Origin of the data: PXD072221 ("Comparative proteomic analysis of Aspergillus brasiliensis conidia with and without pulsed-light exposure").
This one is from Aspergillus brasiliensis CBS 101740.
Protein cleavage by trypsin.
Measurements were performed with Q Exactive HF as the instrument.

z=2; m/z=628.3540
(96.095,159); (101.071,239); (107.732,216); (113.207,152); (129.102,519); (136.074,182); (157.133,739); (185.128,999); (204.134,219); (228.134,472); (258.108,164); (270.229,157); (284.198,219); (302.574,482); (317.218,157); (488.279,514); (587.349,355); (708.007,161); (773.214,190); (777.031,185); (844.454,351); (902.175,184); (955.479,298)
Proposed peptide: ALVQEQVGNLGK, 99%
Elemental formula: C54H94N16O18
Calculated mass: 1254.6932 Da
Mass error: +0.2 ppm
Explained intensity: 72%
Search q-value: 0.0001
Residues whose order the peaks leave open: A1-L2, E5-Q6, G8-N9, G11-K12
Fragment matches: y2 at 204.134, y3 at 317.218, y5 at 488.279, y6 at 587.349, y8 at 844.454, b2 at 185.128, b3 at 284.198, y1-H2O at 129.102, y9-NH3 at 955.479, a2 at 157.133, internal VQ at 228.134, internal QE at 258.108, immonium Q at 101.071